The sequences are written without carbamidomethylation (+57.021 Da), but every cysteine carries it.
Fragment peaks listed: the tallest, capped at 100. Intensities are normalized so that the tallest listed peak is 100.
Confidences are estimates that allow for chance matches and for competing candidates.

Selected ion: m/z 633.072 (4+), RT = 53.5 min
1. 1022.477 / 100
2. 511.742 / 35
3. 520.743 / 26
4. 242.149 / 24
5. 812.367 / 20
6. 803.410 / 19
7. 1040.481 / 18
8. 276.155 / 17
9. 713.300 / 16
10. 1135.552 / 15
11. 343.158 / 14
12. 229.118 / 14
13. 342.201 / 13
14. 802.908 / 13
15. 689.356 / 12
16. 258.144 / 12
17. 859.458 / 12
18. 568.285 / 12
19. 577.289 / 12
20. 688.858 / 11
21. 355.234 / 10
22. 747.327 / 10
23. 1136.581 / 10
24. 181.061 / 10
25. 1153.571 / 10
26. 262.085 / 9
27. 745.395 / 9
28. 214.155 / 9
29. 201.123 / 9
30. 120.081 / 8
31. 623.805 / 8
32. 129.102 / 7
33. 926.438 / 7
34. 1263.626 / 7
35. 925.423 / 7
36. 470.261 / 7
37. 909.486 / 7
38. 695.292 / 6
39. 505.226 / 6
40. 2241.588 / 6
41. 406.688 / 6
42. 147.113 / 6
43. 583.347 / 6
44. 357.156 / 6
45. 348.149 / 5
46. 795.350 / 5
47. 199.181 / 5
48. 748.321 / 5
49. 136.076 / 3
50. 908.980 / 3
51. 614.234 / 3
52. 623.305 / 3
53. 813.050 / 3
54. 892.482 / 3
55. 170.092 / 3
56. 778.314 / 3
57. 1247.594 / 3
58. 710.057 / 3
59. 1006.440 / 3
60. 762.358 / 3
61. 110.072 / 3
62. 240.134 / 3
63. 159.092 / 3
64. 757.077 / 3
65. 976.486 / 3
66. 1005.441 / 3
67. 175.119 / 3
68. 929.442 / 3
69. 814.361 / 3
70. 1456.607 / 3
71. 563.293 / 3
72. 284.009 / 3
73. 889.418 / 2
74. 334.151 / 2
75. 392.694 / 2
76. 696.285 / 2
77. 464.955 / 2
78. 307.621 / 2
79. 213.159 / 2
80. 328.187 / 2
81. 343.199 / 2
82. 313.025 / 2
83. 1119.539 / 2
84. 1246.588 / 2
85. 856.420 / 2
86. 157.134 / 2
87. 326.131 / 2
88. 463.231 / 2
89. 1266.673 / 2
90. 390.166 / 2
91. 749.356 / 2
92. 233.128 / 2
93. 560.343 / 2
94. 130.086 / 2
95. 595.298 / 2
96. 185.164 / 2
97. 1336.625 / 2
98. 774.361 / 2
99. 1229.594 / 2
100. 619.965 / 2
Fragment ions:
y1 +K	147.11
y2 +E	276.16
y4 +ND	505.23
y6 +EK	762.36
y7 +Y	925.42
y8 +P	1022.48
y8(2+)	511.74
y9 +I	1135.55
y9(2+)	568.29
y10 +Q	1263.63
y11(2+) +L	688.86
y12(2+) +L	745.40
y13(2+) +D	802.91
y14(2+) +L	859.46
y15(2+) +V	908.98
b2 +NM[Oxidation]	262.09
b6	614.23
b6(2+)	307.62
b7 +V	713.30
b7(2+)	357.16
b8 +V	812.37
b8(2+)	406.69
b9(2+) +L	463.23
b10 +D	1040.48
b10(2+)	520.74
b11 +L	1153.57
b11(2+)	577.29
y1-H2O	129.10
y1-NH3	130.09
y2-H2O	258.14
y8-NH3	1005.44
y10-NH3	1246.59
y10-H2O(2+)	623.31
y10-NH3(2+)	623.81
b7-H2O	695.29
b7-NH3	696.29
b7-H2O(2+)	348.15
b8-NH3	795.35
b10-CH4SO	976.49
int VL-CO	185.16
int LD-CO	201.12
int VL	213.16
int LQ-CO	214.16
int LD	229.12
int LQ	242.15
int VLD	328.19
int LDL	342.20
int LLQ	355.23
int PYE	390.17
int DLLQ	470.26
int PYEKND	747.33
Imm-H	110.07
Imm-Y	136.08
y11(2+) isotope	689.36
y13(2+) isotope	803.41
y15(2+) isotope	909.49
y8-NH3 isotope	1006.44
y10-NH3 isotope	1247.59
Shortlist:
1) NM[Oxidation]GAHSVVLDLLQIPYEKNDEK | 99%
PTMs: oxidation on M2
Chemical formula: C110H177N29O37S
Calculated monoisotopic mass: 2528.2581 Da
Explained intensity: 80%
Bonds covered: 15 of 21
Stretches of unproven order: N1-M2, G3-S6, E17-K18, N19-D20

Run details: The sample was taken from Homo sapiens. The digesting enzyme was trypsin. The technique used to fragment the peptides was HCD.